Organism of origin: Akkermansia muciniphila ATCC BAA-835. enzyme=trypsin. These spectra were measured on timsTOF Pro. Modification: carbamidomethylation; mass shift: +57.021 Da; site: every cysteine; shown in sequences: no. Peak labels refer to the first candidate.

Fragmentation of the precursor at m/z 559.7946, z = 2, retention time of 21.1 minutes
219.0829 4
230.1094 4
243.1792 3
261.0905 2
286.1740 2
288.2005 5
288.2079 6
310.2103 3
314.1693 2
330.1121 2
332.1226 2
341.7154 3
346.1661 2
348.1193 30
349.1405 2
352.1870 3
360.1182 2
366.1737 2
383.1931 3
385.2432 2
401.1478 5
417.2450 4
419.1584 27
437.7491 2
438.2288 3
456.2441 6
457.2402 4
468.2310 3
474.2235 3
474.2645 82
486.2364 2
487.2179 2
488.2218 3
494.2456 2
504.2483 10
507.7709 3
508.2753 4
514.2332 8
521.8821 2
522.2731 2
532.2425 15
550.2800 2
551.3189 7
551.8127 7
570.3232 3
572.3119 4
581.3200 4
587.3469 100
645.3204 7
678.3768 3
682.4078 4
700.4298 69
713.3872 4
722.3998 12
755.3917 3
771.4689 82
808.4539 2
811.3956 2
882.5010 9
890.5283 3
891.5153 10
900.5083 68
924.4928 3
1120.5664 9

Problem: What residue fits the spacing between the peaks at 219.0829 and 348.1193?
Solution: Subtraction gives 129.0364, which matches the residue mass of glutamate (E) (129.0426).

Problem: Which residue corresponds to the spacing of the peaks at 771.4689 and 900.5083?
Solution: Observed 129.0394, residue mass 129.0426, matched to glutamate (E).

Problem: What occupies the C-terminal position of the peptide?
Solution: Arginine, i.e. R.

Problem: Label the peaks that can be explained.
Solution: y2 = 288.2005; y3 = 417.2450; y4 = 474.2645; y5 = 587.3469; y6 = 700.4298; y7 = 771.4689; y8 = 900.5083; b2 = 219.0829; b3 = 348.1193; b4 = 419.1584; b5 = 532.2425; b6 = 645.3204; y4-NH3 = 457.2402; y5-NH3 = 570.3232; y6-H2O++ = 341.7154; y8-H2O = 882.5010; y9-NH3++ = 507.7709; b3-H2O = 330.1121; b4-H2O = 401.1478; b5-H2O = 514.2332; a5 = 504.2483; int ME = 261.0905; int EAL = 314.1693; int MEA = 332.1226

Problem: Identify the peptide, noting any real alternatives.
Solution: SMEALLGELR - confident, 99%